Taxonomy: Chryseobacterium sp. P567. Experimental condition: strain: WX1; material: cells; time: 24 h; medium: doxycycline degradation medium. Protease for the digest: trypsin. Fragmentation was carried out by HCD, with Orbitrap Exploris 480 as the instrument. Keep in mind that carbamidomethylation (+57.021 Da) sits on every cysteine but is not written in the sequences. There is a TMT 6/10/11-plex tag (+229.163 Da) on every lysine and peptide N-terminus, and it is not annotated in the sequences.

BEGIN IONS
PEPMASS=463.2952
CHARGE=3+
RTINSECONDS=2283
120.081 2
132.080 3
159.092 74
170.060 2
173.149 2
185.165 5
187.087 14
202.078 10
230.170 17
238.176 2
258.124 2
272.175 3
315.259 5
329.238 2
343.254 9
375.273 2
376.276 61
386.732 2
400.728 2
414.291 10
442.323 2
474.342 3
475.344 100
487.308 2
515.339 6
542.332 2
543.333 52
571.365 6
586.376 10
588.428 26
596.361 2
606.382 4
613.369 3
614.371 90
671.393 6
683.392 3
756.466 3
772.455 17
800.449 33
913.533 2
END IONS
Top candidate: IAEAWIVK (very strong)
Modifications: only the fixed ones
Elemental formula: C61[13C]8H112N12[15N]2O15
Mass error: -0.2 ppm
Cleavages seen: 7 of 7
Stretches of unproven order: none
Peak identities: 376.28 is y1; 475.34 is y2; 238.18 is y2 2+; 588.43 is y3; 343.25 is b1; 414.29 is b2; 543.33 is b3; 614.37 is b4; 800.45 is b5; 913.53 is b6; 596.36 is b4-H2O; 315.26 is a1; 515.34 is a3; 586.38 is a4; 772.46 is a5; 258.12 is AW internal; 159.09 is immonium W; 230.17 is intact tag